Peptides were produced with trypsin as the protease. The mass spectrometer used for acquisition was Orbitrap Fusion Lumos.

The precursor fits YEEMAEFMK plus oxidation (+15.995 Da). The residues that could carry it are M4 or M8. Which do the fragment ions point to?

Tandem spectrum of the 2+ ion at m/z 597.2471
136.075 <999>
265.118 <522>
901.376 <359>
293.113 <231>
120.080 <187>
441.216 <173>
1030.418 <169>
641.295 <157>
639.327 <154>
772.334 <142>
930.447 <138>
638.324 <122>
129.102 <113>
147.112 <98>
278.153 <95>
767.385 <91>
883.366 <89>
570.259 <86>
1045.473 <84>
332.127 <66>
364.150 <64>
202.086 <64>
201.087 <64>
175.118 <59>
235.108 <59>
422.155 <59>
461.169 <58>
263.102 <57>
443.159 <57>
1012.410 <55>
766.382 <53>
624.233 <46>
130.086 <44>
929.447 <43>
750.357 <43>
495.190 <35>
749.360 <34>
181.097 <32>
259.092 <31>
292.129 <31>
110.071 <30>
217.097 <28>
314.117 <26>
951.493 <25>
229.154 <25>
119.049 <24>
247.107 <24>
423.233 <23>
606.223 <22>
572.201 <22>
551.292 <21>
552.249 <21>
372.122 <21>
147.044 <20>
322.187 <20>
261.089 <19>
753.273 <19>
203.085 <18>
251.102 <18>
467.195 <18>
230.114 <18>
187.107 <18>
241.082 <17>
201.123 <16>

Judged by y3+ at 441.216, y4+ at 570.259 and y5+ at 641.295, the fit is to M8 and not to M4. The modification is on M8: YEEMAEFM[Oxidation]K.

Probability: 99%
Matched peaks:
mz,ion
120.080,immonium F
129.102,y1-H2O+
130.086,y1-NH3+
136.075,immonium Y
147.112,y1+
201.087,int. AE
203.085,int. MA
241.082,int. EE-H2O
259.092,int. EE
261.089,int. EM
265.118,a2+
293.113,b2+
314.117,int. EMA-H2O
332.127,int. EMA
422.155,b3+
441.216,y3+
461.169,int. EEMA
495.190,int. AEFM[Oxidation]
552.249,y4-H2O+
570.259,y4+
606.223,b5-H2O+
624.233,b5+
641.295,y5+
753.273,b6+
772.334,y6+
883.366,y7-H2O+
901.376,y7+
1012.410,y8-H2O+
1030.418,y8+